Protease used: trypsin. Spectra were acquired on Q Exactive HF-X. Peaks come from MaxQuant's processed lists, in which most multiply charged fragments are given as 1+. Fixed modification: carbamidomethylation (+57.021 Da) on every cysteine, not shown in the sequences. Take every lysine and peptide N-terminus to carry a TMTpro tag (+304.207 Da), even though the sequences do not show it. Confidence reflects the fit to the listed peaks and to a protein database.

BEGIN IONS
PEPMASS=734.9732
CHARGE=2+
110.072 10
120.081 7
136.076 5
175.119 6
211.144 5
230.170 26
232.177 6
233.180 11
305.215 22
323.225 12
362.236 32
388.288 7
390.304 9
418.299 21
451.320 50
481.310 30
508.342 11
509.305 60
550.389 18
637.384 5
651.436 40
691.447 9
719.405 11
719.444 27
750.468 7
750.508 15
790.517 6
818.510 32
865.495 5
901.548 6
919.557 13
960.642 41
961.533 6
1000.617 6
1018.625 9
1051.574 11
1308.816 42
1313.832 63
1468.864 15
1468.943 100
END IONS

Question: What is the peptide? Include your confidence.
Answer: GFPLVTVK - 0.99

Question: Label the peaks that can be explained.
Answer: y(1)+ = 451.32, y(2)+ = 550.39, y(3)+ = 651.44, y(4)+ = 750.51, y(6)+ = 960.64, b(1)+ = 362.24, b(2)+ = 509.31, b(4)+ = 719.44, b(5)+ = 818.51, b(6)+ = 919.56, b(7)+ = 1018.63, b(6)-H2O+ = 901.55, b(7)-H2O+ = 1000.62, a(2)+ = 481.31, a(4)+ = 691.45, a(5)+ = 790.52, parent+ = 1468.94, int PL = 211.14, immonium F = 120.08, whole tag = 305.22

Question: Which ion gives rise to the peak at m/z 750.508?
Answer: The peak at m/z 750.508 comes from y(4)+, that is, the last 4 residues (VTVK), charge 1+.

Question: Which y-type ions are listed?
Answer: y1, y2, y3, y4 and y6.